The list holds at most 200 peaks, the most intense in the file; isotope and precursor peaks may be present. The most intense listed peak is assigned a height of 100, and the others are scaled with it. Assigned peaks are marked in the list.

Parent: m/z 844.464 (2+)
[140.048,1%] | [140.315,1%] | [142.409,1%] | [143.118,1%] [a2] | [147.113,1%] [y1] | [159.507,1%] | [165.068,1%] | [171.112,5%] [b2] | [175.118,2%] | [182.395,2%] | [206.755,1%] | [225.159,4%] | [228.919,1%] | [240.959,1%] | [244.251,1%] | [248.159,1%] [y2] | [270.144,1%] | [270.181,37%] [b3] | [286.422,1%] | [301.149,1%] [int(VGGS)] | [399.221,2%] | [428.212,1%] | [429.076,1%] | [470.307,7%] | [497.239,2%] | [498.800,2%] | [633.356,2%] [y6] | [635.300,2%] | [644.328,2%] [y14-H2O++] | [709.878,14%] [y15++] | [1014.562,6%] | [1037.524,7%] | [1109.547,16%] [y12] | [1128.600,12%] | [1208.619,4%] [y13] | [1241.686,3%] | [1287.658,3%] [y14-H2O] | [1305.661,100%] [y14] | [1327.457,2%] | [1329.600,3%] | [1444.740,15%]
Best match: GLVLPVGGSSTSGSLQTK
Assignment confidence: very likely, 90%
Could also be: none in contention
Mods: none
Elemental formula: C72H126N20O26
Calculated monoisotopic mass: 1686.9152 Da
Bond coverage: 8 of 17
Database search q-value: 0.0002
Protein's organism: Mus musculus

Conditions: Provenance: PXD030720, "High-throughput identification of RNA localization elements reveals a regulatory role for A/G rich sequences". Origin (species): Mus musculus. Conditions of this sample: material: RNA pull-down eluate from differentiated neuronal cell lysate; extract: desthiobiotinylated RNA affinity purification. Protein cleavage by trypsin. Spectrometer: Q Exactive HF. Where isotope peaks gave a fragment's charge, it was converted to its singly charged m/z.